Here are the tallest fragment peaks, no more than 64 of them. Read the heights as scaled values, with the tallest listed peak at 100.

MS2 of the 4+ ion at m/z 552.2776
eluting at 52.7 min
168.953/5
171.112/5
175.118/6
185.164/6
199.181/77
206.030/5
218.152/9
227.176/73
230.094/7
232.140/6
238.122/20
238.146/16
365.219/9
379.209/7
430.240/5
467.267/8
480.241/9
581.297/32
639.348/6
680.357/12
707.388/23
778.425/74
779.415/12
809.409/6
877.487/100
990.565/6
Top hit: C[Carbamidomethyl]PYEEHIKLVQEVTDFAK
How sure: probable
Modifications: carbamidomethylation on C1; Elemental formula: C99H152N24O31S; Theoretical neutral mass: 2205.0776 Da; Precursor mass error: +1.7 ppm; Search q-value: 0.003; Precursor neutral mass: 2205.081 Da
Peak labels: 218.152 y2, 230.094 a2, 365.219 y3, 480.241 y4, 581.297 y5, 639.348 y11²⁺, 680.357 y6, 809.409 y7

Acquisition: The sample analysed here came from Rattus norvegicus. Digestion enzyme: trypsin. Tandem mass spectra were obtained on Q Exactive.